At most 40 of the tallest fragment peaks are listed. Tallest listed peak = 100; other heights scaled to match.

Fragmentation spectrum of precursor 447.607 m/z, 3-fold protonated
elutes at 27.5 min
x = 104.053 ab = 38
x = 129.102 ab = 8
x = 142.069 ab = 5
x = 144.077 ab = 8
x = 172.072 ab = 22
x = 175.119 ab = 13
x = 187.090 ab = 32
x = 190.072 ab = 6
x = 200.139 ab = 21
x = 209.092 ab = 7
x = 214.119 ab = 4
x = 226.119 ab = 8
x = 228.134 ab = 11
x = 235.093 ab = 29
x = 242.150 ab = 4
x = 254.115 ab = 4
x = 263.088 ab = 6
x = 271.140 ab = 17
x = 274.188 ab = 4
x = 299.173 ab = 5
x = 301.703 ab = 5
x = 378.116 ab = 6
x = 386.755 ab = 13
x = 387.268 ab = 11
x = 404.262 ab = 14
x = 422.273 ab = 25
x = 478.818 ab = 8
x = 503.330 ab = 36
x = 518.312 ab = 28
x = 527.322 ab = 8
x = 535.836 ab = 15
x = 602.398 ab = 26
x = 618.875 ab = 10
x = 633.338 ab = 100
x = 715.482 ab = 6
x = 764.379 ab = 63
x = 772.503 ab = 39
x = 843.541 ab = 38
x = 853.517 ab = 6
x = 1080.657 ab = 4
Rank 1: NGVNLAGLVVTKR (0.99)
Theoretical neutral mass: 1339.7936 Da
Backbone bonds with an ion: 10 of 12
Order not fixed by the main ion series: N1-G2, T11-K12
Annotation:
  772.50 y7
  843.54 y8
  503.33 y4
  602.40 y5
  422.27 y8++
  172.07 b2
  200.14 int NL-CO
  271.14 b3
  535.84 y10++
  404.26 y3
  175.12 y1
  386.76 y7++
  228.13 int NL
  478.82 y9++
  527.32 y10-NH3++
  144.08 a2
  715.48 y6
  301.70 y5++
  299.17 int NLA
  254.12 b3-NH3
  214.12 int VN
  242.15 int LAG
Further peaks fit a co-eluting peptide: MMDMLVR [z=2] - b2 263.09, y2 274.19, b3 378.12, y3 387.27, y4 518.31, y5 633.34, y6 764.38

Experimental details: Taxonomy: Akkermansia muciniphila ATCC BAA-835. Experimental condition: strain: MucT (ATCC BAA-835); material: cells; medium: basal medium; treatment: vehicle control; time: 12 h. The proteins underwent trypsin digestion. Setup: Orbitrap Exploris 480, HCD.